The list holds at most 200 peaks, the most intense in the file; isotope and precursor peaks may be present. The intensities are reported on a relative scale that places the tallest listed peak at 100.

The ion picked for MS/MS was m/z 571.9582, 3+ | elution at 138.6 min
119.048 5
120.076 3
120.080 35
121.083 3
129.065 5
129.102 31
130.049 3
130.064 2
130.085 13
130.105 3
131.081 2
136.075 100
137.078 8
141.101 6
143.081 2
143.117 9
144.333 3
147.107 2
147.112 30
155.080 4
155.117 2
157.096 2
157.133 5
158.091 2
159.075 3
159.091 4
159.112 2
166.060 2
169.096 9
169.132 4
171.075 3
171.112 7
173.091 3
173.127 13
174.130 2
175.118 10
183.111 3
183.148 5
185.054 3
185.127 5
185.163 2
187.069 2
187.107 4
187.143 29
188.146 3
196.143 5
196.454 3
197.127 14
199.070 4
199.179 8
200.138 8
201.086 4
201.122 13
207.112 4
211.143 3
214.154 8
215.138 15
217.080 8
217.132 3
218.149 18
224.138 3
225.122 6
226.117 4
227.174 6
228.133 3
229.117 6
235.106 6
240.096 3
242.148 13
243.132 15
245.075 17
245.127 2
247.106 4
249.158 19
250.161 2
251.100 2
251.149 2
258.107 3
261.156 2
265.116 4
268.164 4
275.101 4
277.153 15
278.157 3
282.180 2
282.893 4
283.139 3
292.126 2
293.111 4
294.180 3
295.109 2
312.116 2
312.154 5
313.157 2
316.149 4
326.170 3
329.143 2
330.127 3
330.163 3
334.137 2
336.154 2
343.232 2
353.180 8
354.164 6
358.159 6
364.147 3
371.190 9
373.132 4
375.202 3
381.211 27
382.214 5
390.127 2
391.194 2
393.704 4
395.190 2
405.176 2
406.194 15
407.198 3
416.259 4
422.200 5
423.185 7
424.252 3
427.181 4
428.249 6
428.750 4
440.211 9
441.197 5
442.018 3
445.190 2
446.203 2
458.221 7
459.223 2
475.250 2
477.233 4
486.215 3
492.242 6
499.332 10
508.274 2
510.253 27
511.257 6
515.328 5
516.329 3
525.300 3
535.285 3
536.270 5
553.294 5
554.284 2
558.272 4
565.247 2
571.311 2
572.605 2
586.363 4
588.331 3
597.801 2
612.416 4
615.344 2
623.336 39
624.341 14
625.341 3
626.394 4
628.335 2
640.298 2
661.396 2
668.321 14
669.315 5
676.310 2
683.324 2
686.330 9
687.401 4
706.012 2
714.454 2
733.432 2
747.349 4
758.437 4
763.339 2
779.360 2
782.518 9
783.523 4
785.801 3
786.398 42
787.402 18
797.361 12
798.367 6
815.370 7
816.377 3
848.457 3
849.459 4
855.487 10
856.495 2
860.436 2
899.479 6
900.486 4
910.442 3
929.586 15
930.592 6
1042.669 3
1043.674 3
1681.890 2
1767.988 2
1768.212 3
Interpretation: QLESIDELYLEYAK
Est. probability: 99%
Mods: none | Formula: C78H120N16O27 | Theoretical neutral mass: 1712.8509 Da | Backbone bonds with an ion: 11 of 13 | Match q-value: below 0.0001 | Taxon: Sparus aurata | Observed mass: 1712.853 Da
Fragment ions: immonium Y 136.075, y6 786.398, y5 623.336, y1-H2O 129.102, y1 147.112, y4 510.253, y3 381.211, internal-LY-CO 249.158, y6 iso1 787.402, y2 218.149, internal-DE 245.075, internal-LY 277.153, internal-LE-CO 215.138, internal-ELY 406.194, internal-LE 243.132, b6-H2O 668.321, y5 iso1 624.341, y2-NH3 201.122, y1-NH3 130.085, b2 242.148, b7-H2O 797.361, b6 686.330, b4-H2O 440.211, b3 371.190, a2 214.154, y2-H2O 200.138, internal-ES 217.080, b3-H2O 353.180, immonium Y iso1 137.078, b7 815.370, b4 458.221, internal-ID 229.117, b2-NH3 225.122, y4 iso1 511.257, b3-NH3 354.164, y7 899.479, internal-YA 235.106, b7-H2O iso1 798.367, y4-H2O 492.242, internal-IDE 358.159, y3 iso1 382.214, internal-LES-H2O 312.154, b4-NH3 441.197, b5-H2O 553.294, internal-EY 293.111, internal-EY-CO 265.116, y6^2 393.704, internal-ES-H2O 199.070, internal-LEYA 477.233, internal-YA-CO 207.112, internal-SID 316.149, y7 iso1 900.486, internal-EY-H2O 275.101, internal-ELY iso1 407.198, internal-EYA 364.147, b7 iso1 816.377, b2-H2O 224.138, internal-LY iso1 278.157, b8-H2O 910.442, y5 iso2 625.341, internal-LES 330.163, internal-LY-CO iso1 250.161, internal-ESID 445.190, b5-NH3 554.284, b4 iso1 459.223, internal-LES-H2O iso1 313.157

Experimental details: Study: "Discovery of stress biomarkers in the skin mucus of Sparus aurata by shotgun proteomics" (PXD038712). Origin (species): Sparus aurata. Digested with trypsin. Which instrument? Q Exactive.